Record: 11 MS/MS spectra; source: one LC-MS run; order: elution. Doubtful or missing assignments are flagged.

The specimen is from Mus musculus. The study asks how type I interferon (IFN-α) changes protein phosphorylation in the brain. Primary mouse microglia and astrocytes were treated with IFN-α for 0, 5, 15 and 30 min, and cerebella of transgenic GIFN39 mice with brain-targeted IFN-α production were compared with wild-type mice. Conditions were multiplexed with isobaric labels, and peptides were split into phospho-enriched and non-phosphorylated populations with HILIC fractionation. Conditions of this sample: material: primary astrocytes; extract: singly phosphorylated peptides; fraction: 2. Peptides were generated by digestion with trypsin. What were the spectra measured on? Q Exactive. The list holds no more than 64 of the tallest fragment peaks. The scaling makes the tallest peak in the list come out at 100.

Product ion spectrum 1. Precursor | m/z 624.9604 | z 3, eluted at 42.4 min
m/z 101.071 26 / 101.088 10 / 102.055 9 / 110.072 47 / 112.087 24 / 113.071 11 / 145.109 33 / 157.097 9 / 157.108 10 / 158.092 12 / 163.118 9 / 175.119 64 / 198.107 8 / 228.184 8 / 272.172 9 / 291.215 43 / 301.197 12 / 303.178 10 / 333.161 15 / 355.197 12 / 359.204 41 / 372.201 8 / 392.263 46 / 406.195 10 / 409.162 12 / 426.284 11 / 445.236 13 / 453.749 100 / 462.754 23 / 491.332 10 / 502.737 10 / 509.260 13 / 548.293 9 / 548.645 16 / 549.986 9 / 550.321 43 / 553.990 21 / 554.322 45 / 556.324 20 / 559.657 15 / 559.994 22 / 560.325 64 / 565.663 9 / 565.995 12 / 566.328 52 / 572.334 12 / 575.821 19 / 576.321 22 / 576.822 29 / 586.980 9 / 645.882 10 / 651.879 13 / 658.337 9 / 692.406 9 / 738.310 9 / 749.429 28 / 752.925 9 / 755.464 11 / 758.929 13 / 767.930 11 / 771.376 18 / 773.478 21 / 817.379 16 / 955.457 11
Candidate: (itraq4)-ASS(ph)HSSQSQGGGSVTK(itraq4) (60%) or (itraq4)-ASSHS(ph)SQSQGGGSVTK(itraq4) (30%) or (itraq4)-ASSHSS(ph)QSQGGGSVTK(itraq4) (5%)
Measured neutral mass: 1871.859 Da
What each peak is, taking the likeliest candidate: [(291.215, "y1"), (392.263, "y2"), (491.332, "y3"), (692.406, "y6"), (749.429, "y7"), (303.178, "b2"), (372.201, "b3-H3PO4"), (509.260, "b4-H3PO4"), (406.195, "b7-H3PO4(2+)"), (101.071, "immonium Q"), (110.072, "immonium H"), (145.109, "tag ion")]

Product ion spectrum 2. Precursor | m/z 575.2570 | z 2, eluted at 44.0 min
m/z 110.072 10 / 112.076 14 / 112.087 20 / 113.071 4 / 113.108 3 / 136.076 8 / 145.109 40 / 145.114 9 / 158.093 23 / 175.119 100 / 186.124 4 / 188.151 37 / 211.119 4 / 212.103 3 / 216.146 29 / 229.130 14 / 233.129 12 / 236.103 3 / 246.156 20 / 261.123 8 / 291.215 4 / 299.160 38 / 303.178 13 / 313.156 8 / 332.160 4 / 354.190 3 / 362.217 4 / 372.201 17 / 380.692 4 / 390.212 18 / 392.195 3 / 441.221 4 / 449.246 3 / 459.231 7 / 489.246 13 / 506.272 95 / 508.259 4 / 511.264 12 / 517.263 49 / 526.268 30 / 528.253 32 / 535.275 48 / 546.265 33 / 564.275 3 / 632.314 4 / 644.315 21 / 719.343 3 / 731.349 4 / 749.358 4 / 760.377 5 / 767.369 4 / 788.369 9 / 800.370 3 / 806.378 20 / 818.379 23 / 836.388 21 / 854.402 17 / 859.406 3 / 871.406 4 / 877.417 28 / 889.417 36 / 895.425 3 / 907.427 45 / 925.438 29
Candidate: (itraq4)-ASSSS(ph)PYAR (75%) or (itraq4)-ASSS(ph)SPYAR (15%)
Measured neutral mass: 1148.499 Da
What each peak is, taking the likeliest candidate: [(175.119, "y1"), (246.156, "y2"), (506.272, "y4"), (216.146, "b1"), (303.178, "b2"), (390.212, "b3"), (158.093, "y1-NH3"), (229.130, "y2-NH3"), (392.195, "y3-NH3"), (489.246, "y4-NH3"), (749.358, "y7-H3PO4"), (836.388, "y8-H3PO4"), (372.201, "b3-H2O"), (459.231, "b4-H2O"), (546.265, "b5-H3PO4"), (806.378, "b7-H3PO4"), (877.417, "b8-H3PO4"), (188.151, "a1"), (362.217, "a3"), (526.268, "p-H3PO4(2+)"), (233.129, "internal-PY-CO"), (261.123, "internal-PY"), (332.160, "internal-PYA"), (112.087, "immonium R-NH3"), (136.076, "immonium Y"), (145.109, "tag ion")]

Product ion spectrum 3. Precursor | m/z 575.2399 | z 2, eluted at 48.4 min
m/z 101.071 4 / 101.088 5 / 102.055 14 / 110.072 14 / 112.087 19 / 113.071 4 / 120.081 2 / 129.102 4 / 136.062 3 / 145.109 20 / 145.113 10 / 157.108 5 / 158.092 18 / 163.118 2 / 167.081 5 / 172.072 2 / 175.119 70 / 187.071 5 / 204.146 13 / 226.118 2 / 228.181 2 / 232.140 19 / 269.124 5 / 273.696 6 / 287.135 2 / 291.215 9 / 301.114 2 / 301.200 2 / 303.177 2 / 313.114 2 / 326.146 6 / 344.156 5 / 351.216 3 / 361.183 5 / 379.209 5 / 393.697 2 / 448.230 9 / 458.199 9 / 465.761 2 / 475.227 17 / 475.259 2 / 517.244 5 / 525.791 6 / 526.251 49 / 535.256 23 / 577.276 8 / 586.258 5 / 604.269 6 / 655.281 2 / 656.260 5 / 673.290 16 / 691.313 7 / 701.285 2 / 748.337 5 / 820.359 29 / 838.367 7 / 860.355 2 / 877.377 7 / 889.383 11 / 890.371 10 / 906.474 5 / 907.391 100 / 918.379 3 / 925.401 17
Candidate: (itraq4)-SFS(ph)ENGER (99%)
Formula: C41[13C]3H69N13[15N]O20P
Mass error: +2.7 ppm
Share of listed intensity explained: 56%
Measured neutral mass: 1148.465 Da
What each peak is: [(175.119, "y1"), (361.183, "y3"), (475.227, "y4"), (604.269, "y5"), (232.140, "b1"), (379.209, "b2"), (157.108, "y1-H2O"), (158.092, "y1-NH3"), (287.135, "y2-NH3"), (344.156, "y3-NH3"), (458.199, "y4-NH3"), (586.258, "y5-H2O"), (673.290, "y6-H3PO4"), (820.359, "y7-H3PO4"), (448.230, "b3-H3PO4"), (577.276, "b4-H3PO4"), (691.313, "b5-H3PO4"), (748.337, "b6-H3PO4"), (877.377, "b7-H3PO4"), (204.146, "a1"), (351.216, "a2"), (526.251, "p-H3PO4(2+)"), (172.072, "internal-NG"), (187.071, "internal-GE"), (301.114, "internal-ENG"), (102.055, "immonium E"), (112.087, "immonium R-NH3"), (120.081, "immonium F"), (145.109, "tag ion")]

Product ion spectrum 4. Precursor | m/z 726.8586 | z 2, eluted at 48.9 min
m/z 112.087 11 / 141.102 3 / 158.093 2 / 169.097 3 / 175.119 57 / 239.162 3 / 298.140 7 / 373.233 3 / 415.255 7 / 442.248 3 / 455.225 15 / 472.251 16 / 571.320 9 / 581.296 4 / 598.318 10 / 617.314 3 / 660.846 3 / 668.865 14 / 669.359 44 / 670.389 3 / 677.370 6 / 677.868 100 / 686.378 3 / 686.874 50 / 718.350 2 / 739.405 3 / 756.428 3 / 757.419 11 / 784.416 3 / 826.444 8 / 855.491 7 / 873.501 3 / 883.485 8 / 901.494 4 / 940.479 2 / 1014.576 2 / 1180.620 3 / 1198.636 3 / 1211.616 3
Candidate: (itraq4)-NRNS(ph)SVVPAER (95%)
Formula: C53[13C]3H98N20[15N]O22P
Mass error: +1.6 ppm
Share of listed intensity explained: 65%
Measured neutral mass: 1451.703 Da
What each peak is: [(175.119, "y1"), (472.251, "y4"), (571.320, "y5"), (670.389, "y6"), (757.419, "y7"), (415.255, "b2"), (158.093, "y1-NH3"), (455.225, "y4-NH3"), (739.405, "y7-H2O"), (826.444, "y8-H3PO4"), (940.479, "y9-H3PO4"), (598.318, "b4-H3PO4"), (784.416, "b6-H3PO4"), (883.485, "b7-H3PO4"), (442.248, "b7-H3PO4(2+)"), (1180.620, "b10-H3PO4"), (677.868, "p-H3PO4(2+)"), (718.350, "p-NH3(2+)"), (141.102, "internal-PA-CO"), (169.097, "internal-PA"), (298.140, "internal-PAE"), (112.087, "immonium R-NH3")]

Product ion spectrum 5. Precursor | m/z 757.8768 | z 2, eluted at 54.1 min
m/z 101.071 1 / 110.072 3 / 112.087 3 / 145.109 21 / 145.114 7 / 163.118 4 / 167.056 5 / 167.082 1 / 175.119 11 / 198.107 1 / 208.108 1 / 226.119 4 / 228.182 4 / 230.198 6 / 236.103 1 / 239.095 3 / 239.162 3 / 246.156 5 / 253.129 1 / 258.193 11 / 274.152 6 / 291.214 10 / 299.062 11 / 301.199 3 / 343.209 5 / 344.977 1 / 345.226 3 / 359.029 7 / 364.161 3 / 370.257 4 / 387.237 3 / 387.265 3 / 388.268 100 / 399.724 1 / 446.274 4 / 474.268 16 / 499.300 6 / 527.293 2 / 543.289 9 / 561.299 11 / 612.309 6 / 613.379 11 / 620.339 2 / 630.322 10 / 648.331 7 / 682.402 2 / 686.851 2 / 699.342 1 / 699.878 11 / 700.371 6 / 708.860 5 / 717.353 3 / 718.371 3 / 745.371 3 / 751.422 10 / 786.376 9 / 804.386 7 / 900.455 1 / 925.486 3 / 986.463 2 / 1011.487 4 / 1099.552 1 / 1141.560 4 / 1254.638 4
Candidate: (itraq4)-LSESSSS(ph)PQPK(itraq4) (75%) or (itraq4)-LSESSS(ph)SPQPK(itraq4) (10%)
Measured neutral mass: 1513.739 Da
What each peak is, taking the likeliest candidate: [(291.214, "y1"), (388.268, "y2"), (613.379, "y4"), (258.193, "b1"), (345.226, "b2"), (474.268, "b3"), (561.299, "b4"), (648.331, "b5"), (370.257, "y2-H2O"), (499.300, "y3-NH3"), (682.402, "y5-H3PO4"), (543.289, "b4-H2O"), (630.322, "b5-H2O"), (717.353, "b6-H2O"), (804.386, "b7-H3PO4"), (230.198, "a1"), (446.274, "a3"), (620.339, "a5"), (226.119, "internal-PQ"), (101.071, "immonium Q"), (145.109, "tag ion")]

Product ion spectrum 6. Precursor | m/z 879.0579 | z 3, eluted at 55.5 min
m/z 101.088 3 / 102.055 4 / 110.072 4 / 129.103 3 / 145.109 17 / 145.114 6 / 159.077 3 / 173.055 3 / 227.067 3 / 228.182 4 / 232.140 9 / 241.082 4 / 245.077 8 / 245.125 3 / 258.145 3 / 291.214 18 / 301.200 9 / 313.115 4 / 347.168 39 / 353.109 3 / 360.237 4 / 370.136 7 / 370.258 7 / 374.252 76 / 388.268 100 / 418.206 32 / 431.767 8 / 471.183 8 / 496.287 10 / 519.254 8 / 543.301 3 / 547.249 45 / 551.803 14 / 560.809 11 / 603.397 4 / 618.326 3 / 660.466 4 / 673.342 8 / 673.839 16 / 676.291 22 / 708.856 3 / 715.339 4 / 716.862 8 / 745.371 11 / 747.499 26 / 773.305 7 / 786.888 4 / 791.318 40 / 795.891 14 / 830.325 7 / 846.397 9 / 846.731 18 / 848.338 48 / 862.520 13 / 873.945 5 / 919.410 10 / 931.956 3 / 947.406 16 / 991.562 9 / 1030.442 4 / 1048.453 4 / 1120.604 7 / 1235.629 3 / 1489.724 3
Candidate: (itraq4)-SDAEEDGVTGS(ph)QDEEDSK(itraq4)PK(itraq4) (99%)
Formula: C95[13C]9H168N26[15N]3O48P
Mass error: -1.1 ppm
Share of listed intensity explained: 90%
Measured neutral mass: 2634.152 Da
What each peak is: [(291.214, "y1"), (388.268, "y2"), (660.466, "y3"), (747.499, "y4"), (374.252, "y4(2+)"), (862.520, "y5"), (431.767, "y5(2+)"), (991.562, "y6"), (496.287, "y6(2+)"), (1120.604, "y7"), (560.809, "y7(2+)"), (1235.629, "y8"), (618.326, "y8(2+)"), (232.140, "b1"), (347.168, "b2"), (418.206, "b3"), (547.249, "b4"), (676.291, "b5"), (791.318, "b6"), (848.338, "b7"), (947.406, "b8"), (1048.453, "b9"), (370.258, "y2-H2O"), (551.803, "y7-H2O(2+)"), (673.342, "y9-H2O(2+)"), (673.839, "y9-NH3(2+)"), (716.862, "y10-H3PO4(2+)"), (1489.724, "y11-H3PO4"), (745.371, "y11-H3PO4(2+)"), (795.891, "y12-H3PO4(2+)"), (873.945, "y14-H3PO4(2+)"), (773.305, "b6-H2O"), (830.325, "b7-H2O"), (1030.442, "b9-H2O"), (519.254, "a4"), (919.410, "a8"), (846.397, "p-H3PO4(3+)"), (159.077, "internal-TG"), (173.055, "internal-DG"), (227.067, "internal-ED-H2O"), (245.077, "internal-ED"), (258.145, "internal-GVT"), (360.237, "internal-SK(itraq4)"), (102.055, "immonium E"), (145.109, "tag ion"), (846.731, "p-H3PO4(3+) iso1")]

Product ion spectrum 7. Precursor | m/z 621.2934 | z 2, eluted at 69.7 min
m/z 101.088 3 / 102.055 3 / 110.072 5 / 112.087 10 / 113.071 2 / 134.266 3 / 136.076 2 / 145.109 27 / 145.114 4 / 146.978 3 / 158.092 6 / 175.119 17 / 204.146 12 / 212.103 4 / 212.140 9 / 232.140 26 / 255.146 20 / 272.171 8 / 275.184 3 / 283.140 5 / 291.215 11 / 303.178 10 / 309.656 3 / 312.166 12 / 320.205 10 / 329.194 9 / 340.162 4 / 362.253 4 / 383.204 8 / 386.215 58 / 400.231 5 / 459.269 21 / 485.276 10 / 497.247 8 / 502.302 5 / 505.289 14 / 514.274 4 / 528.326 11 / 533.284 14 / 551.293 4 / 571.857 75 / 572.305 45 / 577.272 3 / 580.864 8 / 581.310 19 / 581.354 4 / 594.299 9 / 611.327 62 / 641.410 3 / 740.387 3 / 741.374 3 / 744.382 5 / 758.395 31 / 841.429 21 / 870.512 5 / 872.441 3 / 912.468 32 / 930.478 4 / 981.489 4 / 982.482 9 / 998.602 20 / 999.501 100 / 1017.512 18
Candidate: (itraq4)-SAT(ph)FPNAGPR (99%)
Formula: C48[13C]3H81N15[15N]O18P
Mass error: -0.1 ppm
Share of listed intensity explained: 55%
Measured neutral mass: 1240.572 Da
What each peak is: [(175.119, "y1"), (272.171, "y2"), (329.194, "y3"), (400.231, "y4"), (514.274, "y5"), (611.327, "y6"), (758.395, "y7"), (232.140, "b1"), (303.178, "b2"), (158.092, "y1-NH3"), (255.146, "y2-NH3"), (312.166, "y3-NH3"), (383.204, "y4-NH3"), (497.247, "y5-NH3"), (594.299, "y6-NH3"), (741.374, "y7-NH3"), (841.429, "y8-H3PO4"), (912.468, "y9-H3PO4"), (386.215, "b3-H3PO4"), (533.284, "b4-H3PO4"), (744.382, "b6-H3PO4"), (872.441, "b8-H3PO4"), (204.146, "a1"), (275.184, "a2"), (572.305, "p-H3PO4(2+)"), (212.103, "internal-PN"), (283.140, "internal-PNA"), (340.162, "internal-PNAG"), (112.087, "immonium R-NH3"), (145.109, "tag ion")]

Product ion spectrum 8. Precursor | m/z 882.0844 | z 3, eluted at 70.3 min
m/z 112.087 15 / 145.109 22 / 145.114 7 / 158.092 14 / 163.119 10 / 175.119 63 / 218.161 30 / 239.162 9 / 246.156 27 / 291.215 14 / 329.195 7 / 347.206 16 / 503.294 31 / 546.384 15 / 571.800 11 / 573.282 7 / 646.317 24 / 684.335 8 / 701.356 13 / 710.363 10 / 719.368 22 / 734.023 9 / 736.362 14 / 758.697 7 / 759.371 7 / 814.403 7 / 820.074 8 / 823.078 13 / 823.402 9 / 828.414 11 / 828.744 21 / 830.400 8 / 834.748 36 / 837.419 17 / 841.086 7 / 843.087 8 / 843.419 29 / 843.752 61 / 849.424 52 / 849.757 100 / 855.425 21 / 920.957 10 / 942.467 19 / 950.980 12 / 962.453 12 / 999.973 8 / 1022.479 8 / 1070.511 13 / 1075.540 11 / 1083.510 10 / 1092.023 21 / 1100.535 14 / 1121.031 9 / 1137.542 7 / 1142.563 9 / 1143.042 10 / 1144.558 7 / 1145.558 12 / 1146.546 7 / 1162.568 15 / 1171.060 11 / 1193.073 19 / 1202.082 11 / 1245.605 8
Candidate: (itraq4)-TTPSDVERDRT(ph)SLNESEATGVR (60%) or (itraq4)-TTPSDVERDRTS(ph)LNESEATGVR (35%)
Measured neutral mass: 2643.231 Da
What each peak is, taking the likeliest candidate: [(175.119, "y1"), (503.294, "y5"), (719.368, "y7"), (962.453, "y9"), (1075.540, "y10"), (1162.568, "y11"), (999.973, "y17(2+)"), (246.156, "b1"), (347.206, "b2"), (646.317, "b5"), (1145.558, "b9"), (573.282, "b9(2+)"), (158.092, "y1-NH3"), (701.356, "y7-H2O"), (830.400, "y8-H2O"), (1144.558, "y11-H2O"), (1245.605, "y12-H3PO4"), (950.980, "y17-H3PO4(2+)"), (1100.535, "y20-H3PO4(2+)"), (329.195, "b2-H2O"), (736.362, "b12-H3PO4(2+)"), (218.161, "a1"), (849.424, "p-H3PO4(3+)"), (684.335, "internal-PSDVER"), (112.087, "immonium R-NH3"), (145.109, "tag ion"), (849.757, "p-H3PO4(3+) iso1")]

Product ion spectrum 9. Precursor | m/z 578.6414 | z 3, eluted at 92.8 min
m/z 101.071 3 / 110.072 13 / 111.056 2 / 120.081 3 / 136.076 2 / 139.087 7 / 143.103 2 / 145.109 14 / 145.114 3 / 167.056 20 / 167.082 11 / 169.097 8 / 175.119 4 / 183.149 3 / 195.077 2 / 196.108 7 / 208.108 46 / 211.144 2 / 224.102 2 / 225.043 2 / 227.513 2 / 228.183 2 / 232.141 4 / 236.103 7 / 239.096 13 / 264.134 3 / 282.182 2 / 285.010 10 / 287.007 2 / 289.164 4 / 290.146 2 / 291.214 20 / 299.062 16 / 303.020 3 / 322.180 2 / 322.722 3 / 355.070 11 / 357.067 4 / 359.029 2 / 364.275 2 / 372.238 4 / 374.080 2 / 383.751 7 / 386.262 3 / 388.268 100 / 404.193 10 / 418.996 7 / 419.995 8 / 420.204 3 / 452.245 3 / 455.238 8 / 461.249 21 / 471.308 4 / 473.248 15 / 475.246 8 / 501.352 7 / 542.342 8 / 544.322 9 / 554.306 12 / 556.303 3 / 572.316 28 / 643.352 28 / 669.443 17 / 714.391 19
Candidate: (itraq4)-GSPSVAASS(ph)PPAIPK(itraq4) (85%) or (itraq4)-GSPSVAAS(ph)SPPAIPK(itraq4) (10%)
Formula: C68[13C]6H125N18[15N]2O25P
Mass error: +1.1 ppm
Share of listed intensity explained: 50%
Measured neutral mass: 1732.902 Da
What each peak is, taking the likeliest candidate: [(291.214, "y1"), (388.268, "y2"), (501.352, "y3"), (669.443, "y5"), (383.751, "y6(2+)"), (289.164, "b2"), (473.248, "b4"), (572.316, "b5"), (643.352, "b6"), (714.391, "b7"), (455.238, "b4-H2O"), (554.306, "b5-H2O"), (544.322, "a5"), (169.097, "internal-PA"), (183.149, "internal-IP-CO"), (211.144, "internal-IP"), (282.182, "internal-PAI"), (145.109, "tag ion")]

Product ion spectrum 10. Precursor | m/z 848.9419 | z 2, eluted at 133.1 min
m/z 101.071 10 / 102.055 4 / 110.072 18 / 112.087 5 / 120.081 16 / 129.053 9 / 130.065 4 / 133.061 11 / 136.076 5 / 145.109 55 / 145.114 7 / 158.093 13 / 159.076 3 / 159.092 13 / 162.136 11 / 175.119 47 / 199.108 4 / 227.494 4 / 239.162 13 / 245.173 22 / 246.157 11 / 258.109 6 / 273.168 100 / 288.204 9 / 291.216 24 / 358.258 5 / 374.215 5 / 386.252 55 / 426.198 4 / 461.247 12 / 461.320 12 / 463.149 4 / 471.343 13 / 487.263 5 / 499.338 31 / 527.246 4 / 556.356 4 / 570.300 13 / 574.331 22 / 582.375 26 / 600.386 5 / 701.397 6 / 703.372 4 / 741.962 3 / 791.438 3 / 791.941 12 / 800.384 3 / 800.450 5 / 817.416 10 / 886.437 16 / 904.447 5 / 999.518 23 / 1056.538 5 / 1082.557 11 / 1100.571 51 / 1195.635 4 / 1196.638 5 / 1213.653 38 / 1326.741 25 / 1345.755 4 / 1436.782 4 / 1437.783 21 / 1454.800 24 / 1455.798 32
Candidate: (itraq4)-QLLTLS(ph)NELSQAR (98%)
Formula: C66[13C]3H122N20[15N]O26P
Mass error: +0.8 ppm
Share of listed intensity explained: 64%
Measured neutral mass: 1695.869 Da
What each peak is: [(175.119, "y1"), (246.157, "y2"), (374.215, "y3"), (461.247, "y4"), (574.331, "y5"), (703.372, "y6"), (817.416, "y7"), (273.168, "b1"), (386.252, "b2"), (499.338, "b3"), (600.386, "b4"), (158.093, "y1-NH3"), (800.384, "y7-NH3"), (886.437, "y8-H3PO4"), (999.518, "y9-H3PO4"), (1100.571, "y10-H3PO4"), (1213.653, "y11-H3PO4"), (1326.741, "y12-H3PO4"), (582.375, "b4-H2O"), (245.173, "a1"), (358.258, "a2"), (471.343, "a3"), (101.071, "immonium Q"), (102.055, "immonium E"), (112.087, "immonium R-NH3"), (145.109, "tag ion")]

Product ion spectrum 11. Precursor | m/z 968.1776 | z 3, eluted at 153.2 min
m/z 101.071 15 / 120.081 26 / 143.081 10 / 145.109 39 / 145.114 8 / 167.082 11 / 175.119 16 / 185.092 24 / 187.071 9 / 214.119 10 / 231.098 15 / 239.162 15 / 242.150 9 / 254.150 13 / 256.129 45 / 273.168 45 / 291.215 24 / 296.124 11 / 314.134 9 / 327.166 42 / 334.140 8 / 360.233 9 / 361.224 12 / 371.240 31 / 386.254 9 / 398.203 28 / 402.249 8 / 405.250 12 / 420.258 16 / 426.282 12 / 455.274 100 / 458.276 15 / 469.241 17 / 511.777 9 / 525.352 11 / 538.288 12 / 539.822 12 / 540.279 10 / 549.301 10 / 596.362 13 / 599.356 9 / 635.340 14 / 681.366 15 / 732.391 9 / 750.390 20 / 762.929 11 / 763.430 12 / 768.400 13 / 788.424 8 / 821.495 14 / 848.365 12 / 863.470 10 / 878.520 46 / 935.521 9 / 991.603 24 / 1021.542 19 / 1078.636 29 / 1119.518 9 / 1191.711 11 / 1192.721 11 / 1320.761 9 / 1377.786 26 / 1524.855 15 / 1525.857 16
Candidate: (itraq4)-QLS(ph)PESLGTLQFGELSLGK(itraq4)EEK(itraq4) (99%)
Formula: C117[13C]9H209N29[15N]3O43P
Mass error: +0.3 ppm
Share of listed intensity explained: 58%
Measured neutral mass: 2901.511 Da
What each peak is: [(291.215, "y1"), (420.258, "y2"), (549.301, "y3"), (821.495, "y4"), (878.520, "y5"), (991.603, "y6"), (1078.636, "y7"), (539.822, "y7(2+)"), (1191.711, "y8"), (596.362, "y8(2+)"), (1320.761, "y9"), (1377.786, "y10"), (1524.855, "y11"), (762.929, "y11(2+)"), (273.168, "b1"), (386.254, "b2"), (402.249, "y2-H2O"), (455.274, "b3-H3PO4"), (681.366, "b5-H3PO4"), (768.400, "b6-H3PO4"), (848.365, "b6-H2O"), (1119.518, "b9-H2O"), (935.521, "p-H3PO4(3+)"), (187.071, "internal-GE"), (242.150, "internal-LQ"), (296.124, "internal-PES-H2O"), (314.134, "internal-PES"), (334.140, "internal-FGE"), (101.071, "immonium Q"), (120.081, "immonium F"), (145.109, "tag ion"), (763.430, "y11(2+) iso1"), (1192.721, "y8 iso1"), (1525.857, "y11 iso1")]